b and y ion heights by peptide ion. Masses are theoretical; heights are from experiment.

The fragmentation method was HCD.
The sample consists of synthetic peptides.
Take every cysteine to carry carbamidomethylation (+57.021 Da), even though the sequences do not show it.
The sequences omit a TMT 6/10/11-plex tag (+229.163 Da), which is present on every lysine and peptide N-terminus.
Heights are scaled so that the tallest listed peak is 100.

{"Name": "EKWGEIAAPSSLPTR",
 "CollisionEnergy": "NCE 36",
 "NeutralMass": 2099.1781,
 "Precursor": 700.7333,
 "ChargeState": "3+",
 "data": [[175.119,47,"y1"],[276.167,2,"y2"],[358.739,8,"b2^2+"],[359.213,9,"b1"],[373.219,15,"y3"],[379.214,9,"y7^2+"],[451.779,6,"b3^2+"],[480.289,12,"b4^2+"],[486.303,5,"y4"],[544.811,100,"b5^2+"],[573.336,12,"y5"],[601.353,50,"b6^2+"],[636.871,78,"b7^2+"],[660.367,13,"y6"],[672.390,58,"b8^2+"],[692.865,1,"y13^2+"],[716.471,3,"b2"],[757.420,59,"y7"],[764.432,6,"b10^2+"],[807.948,4,"b11^2+"],[828.457,19,"y8"],[871.494,7,"y14^2+"],[899.495,27,"y9"],[1012.579,9,"y10"],[1088.614,5,"b5"],[1141.621,2,"y11"],[1198.643,9,"y12"],[1201.698,2,"b6"],[1272.735,4,"b7"],[1343.772,2,"b8"],[1384.722,2,"y13"]]}

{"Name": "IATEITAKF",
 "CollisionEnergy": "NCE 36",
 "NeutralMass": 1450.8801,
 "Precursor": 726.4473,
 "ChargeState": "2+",
 "data": [[166.086,2,"y1"],[343.254,75,"b1"],[414.291,47,"b2"],[515.339,29,"b3"],[523.344,46,"y2"],[594.381,40,"y3"],[643.908,46,"b8^2+"],[644.382,100,"b4"],[695.429,67,"y4"],[757.466,53,"b5"],[808.513,41,"y5"],[858.513,43,"b6"],[929.551,25,"b7"],[937.556,27,"y6"],[1038.603,42,"y7"],[1109.640,89,"y8"]]}

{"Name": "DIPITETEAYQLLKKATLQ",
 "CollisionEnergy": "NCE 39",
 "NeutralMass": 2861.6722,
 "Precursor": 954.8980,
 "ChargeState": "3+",
 "data": [[147.076,3,"y1"],[260.160,1,"y2"],[345.197,100,"b1"],[458.281,38,"b2"],[555.334,6,"b3"],[573.884,2,"y6^2+"],[630.426,2,"y7^2+"],[668.418,10,"b4"],[686.968,2,"y8^2+"],[750.997,1,"y9^2+"],[769.466,4,"b5"],[789.503,5,"y5"],[832.529,1,"y10^2+"],[868.048,1,"y11^2+"],[898.508,4,"b6"],[999.556,1,"b7"],[1128.599,3,"b8"],[1146.761,3,"y6"],[1199.636,3,"b9"],[1203.206,3,"y17^2+"],[1259.845,2,"y7"],[1362.699,1,"b10"],[1372.929,2,"y8"],[1500.988,1,"y9"]]}

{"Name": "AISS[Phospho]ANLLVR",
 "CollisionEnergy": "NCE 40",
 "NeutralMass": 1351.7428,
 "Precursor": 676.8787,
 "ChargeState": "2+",
 "data": [[175.119,100,"y1"],[274.187,11,"y2"],[301.207,83,"b1"],[387.271,11,"y3"],[414.291,47,"b2"],[500.355,10,"y4"],[501.323,14,"b3"],[614.398,9,"y5"],[685.436,19,"y6"],[853.402,11,"b6"],[966.486,4,"b7"]]}

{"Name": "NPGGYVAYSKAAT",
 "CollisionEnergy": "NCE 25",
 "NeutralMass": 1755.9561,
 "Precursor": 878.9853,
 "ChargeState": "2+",
 "data": [[344.213,100,"b1"],[441.266,5,"b2"],[498.287,5,"b3"],[555.309,3,"b4"],[619.398,5,"y4"],[706.430,8,"y5"],[707.382,21,"y12^2+"],[718.372,8,"b5"],[748.419,21,"b10^2+"],[783.938,36,"b11^2+"],[817.441,15,"b6"],[819.456,74,"b12^2+"],[869.493,13,"y6"],[888.478,8,"b7"],[940.530,13,"y7"],[1039.599,5,"y8"],[1051.541,3,"b8"],[1413.758,31,"y12"]]}

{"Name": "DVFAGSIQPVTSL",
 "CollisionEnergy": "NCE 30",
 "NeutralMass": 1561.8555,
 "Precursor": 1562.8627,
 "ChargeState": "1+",
 "data": [[345.197,3,"b1"],[444.266,3,"b2"],[516.303,7,"y5"],[591.334,8,"b3"],[644.361,5,"y6"],[662.371,15,"b4"],[719.393,7,"b5"],[806.425,24,"b6"],[901.499,12,"y9"],[919.509,28,"b7"],[1047.567,100,"b8"],[1243.688,18,"b10"],[1344.736,9,"b11"],[1431.768,3,"b12"]]}

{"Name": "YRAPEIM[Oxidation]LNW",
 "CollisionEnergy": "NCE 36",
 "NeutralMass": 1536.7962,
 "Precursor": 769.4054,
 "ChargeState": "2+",
 "data": [[205.097,26,"y1"],[319.140,33,"y2"],[393.234,7,"b1"],[423.737,81,"b5^2+"],[432.224,2,"y3"],[480.279,53,"b6^2+"],[549.335,21,"b2"],[553.797,100,"b7^2+"],[610.339,12,"b8^2+"],[620.372,14,"b3"],[667.360,35,"b9^2+"],[846.467,72,"b5"],[959.551,37,"b6"],[1106.587,16,"b7"],[1219.671,5,"b8"]]}

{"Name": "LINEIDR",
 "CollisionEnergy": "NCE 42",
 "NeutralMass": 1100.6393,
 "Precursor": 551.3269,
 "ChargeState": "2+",
 "data": [[175.119,100,"y1"],[290.146,6,"y2"],[343.254,44,"b1"],[403.230,15,"y3"],[456.338,24,"b2"],[570.381,32,"b3"],[646.315,8,"y5"],[699.424,40,"b4"],[759.400,16,"y6"],[812.508,7,"b5"],[927.535,19,"b6"]]}

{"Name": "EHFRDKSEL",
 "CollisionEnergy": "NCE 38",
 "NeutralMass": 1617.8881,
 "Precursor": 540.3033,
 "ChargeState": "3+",
 "data": [[132.102,8,"y1"],[248.639,18,"b2^2+"],[322.174,9,"b3^2+"],[359.213,61,"b1"],[400.224,18,"b4^2+"],[457.738,41,"b5^2+"],[488.785,11,"y6^2+"],[496.272,100,"b2"],[562.319,22,"y7^2+"],[630.849,69,"y8^2+"],[643.340,17,"b3"],[705.434,31,"y4"],[820.461,28,"y5"],[914.468,6,"b5"]]}